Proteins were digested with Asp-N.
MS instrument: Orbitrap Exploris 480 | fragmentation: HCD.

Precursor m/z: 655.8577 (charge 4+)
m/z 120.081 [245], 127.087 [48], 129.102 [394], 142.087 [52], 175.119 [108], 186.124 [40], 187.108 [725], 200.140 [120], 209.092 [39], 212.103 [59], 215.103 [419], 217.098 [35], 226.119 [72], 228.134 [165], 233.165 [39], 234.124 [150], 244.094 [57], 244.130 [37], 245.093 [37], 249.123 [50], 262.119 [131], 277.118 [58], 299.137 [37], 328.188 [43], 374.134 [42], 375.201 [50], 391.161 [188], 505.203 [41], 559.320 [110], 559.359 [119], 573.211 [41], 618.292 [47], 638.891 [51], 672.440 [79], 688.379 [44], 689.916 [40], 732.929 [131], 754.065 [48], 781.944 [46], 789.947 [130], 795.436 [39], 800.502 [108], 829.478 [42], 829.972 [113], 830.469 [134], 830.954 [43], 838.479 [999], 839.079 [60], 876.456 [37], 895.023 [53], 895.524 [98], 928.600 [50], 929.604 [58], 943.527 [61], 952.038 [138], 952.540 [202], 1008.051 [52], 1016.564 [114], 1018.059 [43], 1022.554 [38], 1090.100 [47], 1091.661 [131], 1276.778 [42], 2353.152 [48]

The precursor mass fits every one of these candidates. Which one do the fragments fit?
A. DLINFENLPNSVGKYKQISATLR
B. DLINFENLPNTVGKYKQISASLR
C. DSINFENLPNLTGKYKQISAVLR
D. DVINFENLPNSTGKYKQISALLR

Option D. Matching the b and y ions to the spectrum gives 1 for A, 1 for B, 1 for C and 18 for D.

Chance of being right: 99%
Peaks accounted for: 175.119 y1, 559.359 y5, 672.440 y6, 800.502 y7, 928.600 y8, 1091.661 y9, 1276.778 y11, 638.891 y11^2+, 732.929 y13^2+, 789.947 y14^2+, 838.479 y15^2+, 559.320 y15^3+, 895.023 y16^2+, 952.038 y17^2+, 1016.564 y18^2+, 1090.100 y19^2+, 215.103 b2, 328.188 b3, 829.478 y15-H2O^2+, 829.972 y15-NH3^2+, 943.527 y17-NH3^2+, 1008.051 y18-NH3^2+, 187.108 a2, 186.124 GK internal, 200.140 IN-CO internal, 212.103 PN internal, 228.134 IN internal, 234.124 NF-CO internal, 244.094 EN internal, 249.123 FE-CO internal, 262.119 NF internal, 277.118 FE internal, 299.137 PNS internal, 375.201 INF internal, 391.161 NFE internal, 505.203 NFEN internal, 120.081 immonium F, 830.469 y15-NH3^2+ 13C, 895.524 y16^2+ 13C, 929.604 y8 13C, 952.540 y17^2+ 13C